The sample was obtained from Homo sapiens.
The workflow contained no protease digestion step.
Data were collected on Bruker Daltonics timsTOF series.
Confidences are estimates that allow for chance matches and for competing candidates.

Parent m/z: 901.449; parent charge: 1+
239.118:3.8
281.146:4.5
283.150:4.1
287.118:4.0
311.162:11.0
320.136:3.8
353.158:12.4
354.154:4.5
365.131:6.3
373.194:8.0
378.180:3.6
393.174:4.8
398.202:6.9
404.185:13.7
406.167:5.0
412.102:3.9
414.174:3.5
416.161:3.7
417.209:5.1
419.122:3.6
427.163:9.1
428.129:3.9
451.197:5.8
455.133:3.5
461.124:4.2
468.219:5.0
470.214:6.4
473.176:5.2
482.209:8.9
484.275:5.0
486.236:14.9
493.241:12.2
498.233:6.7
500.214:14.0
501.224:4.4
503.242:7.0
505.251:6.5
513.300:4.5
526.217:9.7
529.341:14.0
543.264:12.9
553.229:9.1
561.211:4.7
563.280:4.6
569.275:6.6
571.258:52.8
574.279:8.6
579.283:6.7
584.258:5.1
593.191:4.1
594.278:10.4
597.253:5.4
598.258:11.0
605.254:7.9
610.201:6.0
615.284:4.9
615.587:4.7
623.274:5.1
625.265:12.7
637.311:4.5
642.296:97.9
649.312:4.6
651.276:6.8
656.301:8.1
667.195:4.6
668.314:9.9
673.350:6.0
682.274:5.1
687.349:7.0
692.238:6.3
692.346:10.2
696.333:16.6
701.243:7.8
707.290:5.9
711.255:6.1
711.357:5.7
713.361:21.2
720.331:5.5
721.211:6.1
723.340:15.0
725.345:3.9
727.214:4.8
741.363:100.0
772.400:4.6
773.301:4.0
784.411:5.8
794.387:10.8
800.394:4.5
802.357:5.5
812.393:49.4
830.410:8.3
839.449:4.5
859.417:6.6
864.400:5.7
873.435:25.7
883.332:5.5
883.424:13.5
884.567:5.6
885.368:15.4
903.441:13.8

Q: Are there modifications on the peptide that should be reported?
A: No, none to report.

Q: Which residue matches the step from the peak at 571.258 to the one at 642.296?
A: The distance between the peaks is 71.038, which fits the residue mass of alanine (A), 71.037.

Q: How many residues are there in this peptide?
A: Peptide length = 9 residues.

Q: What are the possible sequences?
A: {"THNFAAVAA": "confident"}

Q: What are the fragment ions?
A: 239.118 -> b2; 353.158 -> b3; 404.185 -> internal NFAA; 470.214 -> internal HNFA; 482.209 -> b4-H2O; 500.214 -> b4; 501.224 -> b4 iso1; 543.264 -> a5; 553.229 -> b5-H2O; 571.258 -> b5; 625.265 -> b6-NH3; 642.296 -> b6; 713.361 -> a7; 723.340 -> b7-H2O; 741.363 -> b7; 784.411 -> a8; 794.387 -> b8-H2O; 800.394 -> y8; 812.393 -> b8; 883.424 -> prec-H2O